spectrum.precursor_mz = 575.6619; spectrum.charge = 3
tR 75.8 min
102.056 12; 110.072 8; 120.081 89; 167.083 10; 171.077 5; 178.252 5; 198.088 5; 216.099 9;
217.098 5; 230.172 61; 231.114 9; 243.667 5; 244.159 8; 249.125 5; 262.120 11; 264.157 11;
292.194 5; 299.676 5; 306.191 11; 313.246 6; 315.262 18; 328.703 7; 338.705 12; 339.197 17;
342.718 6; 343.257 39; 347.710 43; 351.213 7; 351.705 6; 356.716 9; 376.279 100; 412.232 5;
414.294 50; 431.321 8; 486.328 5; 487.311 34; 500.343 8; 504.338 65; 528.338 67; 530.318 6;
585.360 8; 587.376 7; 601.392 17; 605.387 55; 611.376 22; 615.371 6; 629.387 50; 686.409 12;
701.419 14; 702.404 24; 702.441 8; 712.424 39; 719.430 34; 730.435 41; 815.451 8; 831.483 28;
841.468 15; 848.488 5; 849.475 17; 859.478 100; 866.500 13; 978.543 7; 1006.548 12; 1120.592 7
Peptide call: (tmt)-IANTTEFNTQK(tmt) (99%)
Molecular formula: C70[13C]8H127N17[15N]2O24 | Calculated mass: 1723.9510 Da | Precursor error: +7.4 ppm | Matched intensity: 82% | Cleavages seen: 10 of 10 | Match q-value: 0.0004 | Protein: Flagellin (Dhaf_4189, B8FTV4) | Location: 124-134 | Protein's organism: Desulfitobacterium hafniense | Stretches of unproven order: none
Fragment annotation: {"102.056": "immonium E", "120.081": "immonium F", "198.088": "internal-NT-H2O", "216.099": "internal-NT", "230.172": "tag ion", "244.159": "y2-NH3++", "262.120": "internal-FN", "315.262": "a1", "343.257": "b1", "351.213": "y4-H2O++", "351.705": "y4-NH3++", "376.279": "y1", "414.294": "b2", "486.328": "y2-H2O", "487.311": "y2-NH3", "500.343": "a3", "504.338": "y2", "528.338": "b3", "587.376": "y3-H2O", "601.392": "a4", "605.387": "y3", "611.376": "b4-H2O", "629.387": "b4", "701.419": "y4-H2O", "702.404": "y4-NH3", "702.441": "a5", "712.424": "b5-H2O", "719.430": "y4", "730.435": "b5", "831.483": "a6", "841.468": "b6-H2O", "848.488": "y5-H2O", "849.475": "y5-NH3", "859.478": "b6", "866.500": "y5", "1006.548": "b7", "1120.592": "b8"}

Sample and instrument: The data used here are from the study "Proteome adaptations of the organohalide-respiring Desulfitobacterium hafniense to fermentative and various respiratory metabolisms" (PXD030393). The origin of the sample is Desulfitobacterium hafniense DCB-2. Sample details: strain: DCB-2; material: cells; extract: OFF-Gel peptide fraction; fraction: 09. The peptides come from proteins digested with trypsin. Measured on Orbitrap Fusion Lumos (HCD).